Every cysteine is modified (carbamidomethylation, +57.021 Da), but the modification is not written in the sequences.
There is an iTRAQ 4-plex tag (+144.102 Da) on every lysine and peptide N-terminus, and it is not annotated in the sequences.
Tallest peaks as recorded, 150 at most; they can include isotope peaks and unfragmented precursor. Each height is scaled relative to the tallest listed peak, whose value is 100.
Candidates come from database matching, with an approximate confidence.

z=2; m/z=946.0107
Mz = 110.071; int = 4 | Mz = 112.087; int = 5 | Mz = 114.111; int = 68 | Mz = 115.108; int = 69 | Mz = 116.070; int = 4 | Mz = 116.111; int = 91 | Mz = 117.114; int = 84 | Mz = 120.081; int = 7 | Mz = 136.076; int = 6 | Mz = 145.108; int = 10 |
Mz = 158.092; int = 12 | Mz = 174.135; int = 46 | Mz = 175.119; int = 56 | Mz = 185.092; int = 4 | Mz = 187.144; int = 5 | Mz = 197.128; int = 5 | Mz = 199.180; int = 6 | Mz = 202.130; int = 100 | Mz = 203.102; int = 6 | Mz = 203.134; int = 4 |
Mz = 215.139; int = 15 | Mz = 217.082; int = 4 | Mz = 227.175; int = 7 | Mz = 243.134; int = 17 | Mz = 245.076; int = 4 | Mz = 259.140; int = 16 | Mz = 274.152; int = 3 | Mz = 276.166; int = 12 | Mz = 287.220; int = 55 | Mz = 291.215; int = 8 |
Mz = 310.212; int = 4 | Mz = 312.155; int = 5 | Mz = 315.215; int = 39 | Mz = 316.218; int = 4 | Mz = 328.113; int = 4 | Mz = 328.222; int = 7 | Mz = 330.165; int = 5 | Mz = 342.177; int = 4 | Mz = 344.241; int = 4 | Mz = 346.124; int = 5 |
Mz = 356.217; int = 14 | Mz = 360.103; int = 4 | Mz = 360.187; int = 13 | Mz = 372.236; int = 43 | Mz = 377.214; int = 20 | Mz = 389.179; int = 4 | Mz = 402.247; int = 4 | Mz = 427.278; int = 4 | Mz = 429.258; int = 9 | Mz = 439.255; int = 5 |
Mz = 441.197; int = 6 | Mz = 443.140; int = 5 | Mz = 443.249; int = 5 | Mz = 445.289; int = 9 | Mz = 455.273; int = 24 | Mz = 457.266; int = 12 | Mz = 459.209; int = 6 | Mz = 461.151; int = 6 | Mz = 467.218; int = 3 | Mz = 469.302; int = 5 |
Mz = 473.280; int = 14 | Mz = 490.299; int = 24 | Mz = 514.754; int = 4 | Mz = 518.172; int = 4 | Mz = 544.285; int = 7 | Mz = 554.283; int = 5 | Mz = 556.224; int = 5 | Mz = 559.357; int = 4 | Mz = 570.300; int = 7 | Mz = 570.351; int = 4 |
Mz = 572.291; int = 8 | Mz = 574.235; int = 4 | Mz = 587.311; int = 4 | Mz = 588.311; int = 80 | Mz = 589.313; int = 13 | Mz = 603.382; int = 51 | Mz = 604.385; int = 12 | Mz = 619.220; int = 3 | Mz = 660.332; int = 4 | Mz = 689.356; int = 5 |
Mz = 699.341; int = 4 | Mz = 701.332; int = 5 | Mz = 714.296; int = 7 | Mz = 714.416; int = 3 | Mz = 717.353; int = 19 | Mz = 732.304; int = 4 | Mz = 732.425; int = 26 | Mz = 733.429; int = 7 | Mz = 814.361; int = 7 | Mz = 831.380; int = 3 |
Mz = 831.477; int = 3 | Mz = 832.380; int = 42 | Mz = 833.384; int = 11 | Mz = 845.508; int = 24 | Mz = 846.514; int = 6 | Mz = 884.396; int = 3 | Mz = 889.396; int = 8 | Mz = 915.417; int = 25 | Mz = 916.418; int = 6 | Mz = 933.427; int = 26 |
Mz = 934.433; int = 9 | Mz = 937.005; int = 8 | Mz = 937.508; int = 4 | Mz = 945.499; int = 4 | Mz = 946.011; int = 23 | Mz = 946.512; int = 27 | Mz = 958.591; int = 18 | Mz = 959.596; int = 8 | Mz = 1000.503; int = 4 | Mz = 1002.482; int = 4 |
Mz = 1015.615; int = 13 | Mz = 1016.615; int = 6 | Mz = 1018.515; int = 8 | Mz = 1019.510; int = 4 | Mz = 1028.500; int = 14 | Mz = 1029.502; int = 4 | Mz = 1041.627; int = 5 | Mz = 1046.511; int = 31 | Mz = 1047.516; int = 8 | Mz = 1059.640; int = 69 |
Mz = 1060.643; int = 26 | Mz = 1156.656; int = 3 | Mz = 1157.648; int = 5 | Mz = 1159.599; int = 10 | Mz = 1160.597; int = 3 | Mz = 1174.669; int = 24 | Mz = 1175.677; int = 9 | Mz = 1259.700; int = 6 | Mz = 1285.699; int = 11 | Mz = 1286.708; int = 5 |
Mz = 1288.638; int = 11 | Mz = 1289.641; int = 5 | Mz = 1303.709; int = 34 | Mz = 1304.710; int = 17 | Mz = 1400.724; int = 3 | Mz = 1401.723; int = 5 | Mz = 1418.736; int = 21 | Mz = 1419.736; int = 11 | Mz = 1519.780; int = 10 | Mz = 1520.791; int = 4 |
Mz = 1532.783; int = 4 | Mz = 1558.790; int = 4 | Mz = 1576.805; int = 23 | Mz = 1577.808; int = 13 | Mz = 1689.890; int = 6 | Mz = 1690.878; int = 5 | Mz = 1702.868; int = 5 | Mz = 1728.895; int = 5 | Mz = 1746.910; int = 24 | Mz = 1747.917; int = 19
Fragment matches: 112.09 is R-NH3 immonium, 114.11 is reporter ion, 115.11 is reporter ion, 116.11 is reporter ion, 117.11 is reporter ion, 145.11 is whole tag, 158.09 is y1-NH3, 174.14 is a1, 175.12 is y1, 185.09 is int. TT-H2O, 187.14 is int. TL-CO, 197.13 is int. TL-H2O, 199.18 is int. LI-CO, 202.13 is b1, 203.10 is int. TT, 203.13 is b1 iso1, 215.14 is int. TL, 217.08 is int. TD, 227.18 is int. LI, 243.13 is int. IE, 245.08 is int. DE, 259.14 is y2-NH3, 276.17 is y2, 287.22 is a2, 310.21 is int. TLI-H2O, 312.16 is int. DTL-H2O, 315.22 is b2, 316.22 is b2 iso1, 328.11 is int. TDE-H2O, 328.22 is int. TLI, 330.17 is int. DTL, 344.24 is a3, 346.12 is int. TDE, 356.22 is int. LIE, 360.10 is int. DED, 360.19 is y3-NH3, 372.24 is b3, 377.21 is y3, 443.25 is int. DTLI, 445.29 is a4, 455.27 is b4-H2O, 457.27 is int. TLIE, 459.21 is int. EDTL, 461.15 is int. TDED, 469.30 is int. LIEI, 473.28 is b4, 490.30 is y4, 570.30 is b5-H2O, 588.31 is b5, 589.31 is b5 iso1, 603.38 is y5, 604.39 is y5 iso1, 689.36 is a6, 699.34 is b6-H2O, 714.42 is y6-H2O, 717.35 is b6, 732.43 is y6, 733.43 is y6 iso1, 832.38 is b7, 833.38 is b7 iso1, 845.51 is y7, 846.51 is y7 iso1, 915.42 is b8-H2O, 916.42 is b8-H2O iso1, 933.43 is b8, 934.43 is b8 iso1, 937.01 is parent-H2O 2+, 937.51 is parent-H2O 2+ iso1, 946.01 is parent 2+, 946.51 is parent 2+ iso1, 958.59 is y8, 959.60 is y8 iso1, 1018.52 is a9, 1019.51 is a9 iso1, 1028.50 is b9-H2O, 1029.50 is b9-H2O iso1, 1041.63 is y9-H2O, 1046.51 is b9, 1047.52 is b9 iso1, 1059.64 is y9, 1060.64 is y9 iso1, 1156.66 is y10-H2O, 1157.65 is y10-NH3, 1159.60 is b10, 1160.60 is b10 iso1, 1174.67 is y10, 1175.68 is y10 iso1, 1285.70 is y11-H2O, 1286.71 is y11-H2O iso1, 1288.64 is b11, 1289.64 is b11 iso1, 1303.71 is y11, 1304.71 is y11 iso1, 1400.72 is y12-H2O, 1401.72 is b12, 1418.74 is y12, 1419.74 is y12 iso1, 1519.78 is y13, 1520.79 is y13 iso1, 1558.79 is y14-H2O, 1576.81 is y14, 1577.81 is y14 iso1, 1689.89 is y15
Candidate: GLGTDEDTLIEILTTR
P(correct): 99%
Modified residues: only the fixed ones
Molecular formula: C78[13C]3H139N20[15N]O30
Theoretical neutral mass: 1890.0068 Da
Matched intensity: 87%
Cleavages seen: 15 of 15
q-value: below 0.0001
Protein: Annexin A1 (Anxa1, P10107)
Location: 129-144
Order not shown by the fragments: none

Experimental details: The sample was taken from Mus musculus. The sample: material: sperm; itraq mix: Cmtm4 knockout and wild type. Digestion of the proteins employed trypsin. Instrument = Q Exactive.